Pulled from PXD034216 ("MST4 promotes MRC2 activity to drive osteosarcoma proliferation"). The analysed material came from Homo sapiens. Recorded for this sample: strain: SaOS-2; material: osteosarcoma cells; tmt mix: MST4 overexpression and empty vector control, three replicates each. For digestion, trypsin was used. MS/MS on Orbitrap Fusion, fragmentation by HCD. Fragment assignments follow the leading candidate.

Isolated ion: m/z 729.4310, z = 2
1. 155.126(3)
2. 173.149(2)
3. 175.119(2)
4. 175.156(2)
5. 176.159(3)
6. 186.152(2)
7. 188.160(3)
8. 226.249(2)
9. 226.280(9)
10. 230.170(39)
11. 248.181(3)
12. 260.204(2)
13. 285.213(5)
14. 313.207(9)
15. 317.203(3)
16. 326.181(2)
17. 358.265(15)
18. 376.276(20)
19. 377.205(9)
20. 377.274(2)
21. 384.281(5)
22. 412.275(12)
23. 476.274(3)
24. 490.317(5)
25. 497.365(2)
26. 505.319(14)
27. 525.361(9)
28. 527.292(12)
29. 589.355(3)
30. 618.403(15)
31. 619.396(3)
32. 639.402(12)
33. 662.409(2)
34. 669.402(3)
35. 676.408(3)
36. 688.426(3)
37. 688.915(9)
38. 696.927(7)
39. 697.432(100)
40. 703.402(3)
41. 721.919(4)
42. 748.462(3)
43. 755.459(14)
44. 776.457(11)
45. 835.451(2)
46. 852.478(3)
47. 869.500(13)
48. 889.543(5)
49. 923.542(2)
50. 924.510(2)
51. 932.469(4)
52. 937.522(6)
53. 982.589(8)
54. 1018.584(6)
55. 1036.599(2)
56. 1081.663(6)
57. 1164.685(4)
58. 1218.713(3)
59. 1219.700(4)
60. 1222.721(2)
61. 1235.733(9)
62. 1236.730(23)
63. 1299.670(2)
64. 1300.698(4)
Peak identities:
y(1) +K(tmt)	376.276
y(2) +E	505.319
y(3) +L	618.403
y(4) +H	755.459
y(5) +N	869.500
y(6) +I	982.589
y(7) +V	1081.663
b(1) +(tmt)-M(ox)	377.205
b(2) +V	476.274
b(3) +I	589.355
b(4) +N	703.402
y(1)-H2O	358.265
y(5)-NH3	852.478
b(2)-CH4SO	412.275
b(3)-CH4SO	525.361
b(4)-CH4SO	639.402
b(5)-CH4SO	776.457
b(6)-CH4SO	889.543
b(7)-CH4SO	1018.584
prec-CH4SO^2+	697.432
intact tag	230.170
Putative peptide: (tmt)-M(ox)VINHLEK(tmt) (high)
Calculated monoisotopic mass: 1456.8478 Da
Bonds covered: 7 of 7
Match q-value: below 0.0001
Protein match: T-complex protein 1 subunit theta (CCT8, P50990)
Protein positions: 55-62
Residues the ladder does not order: none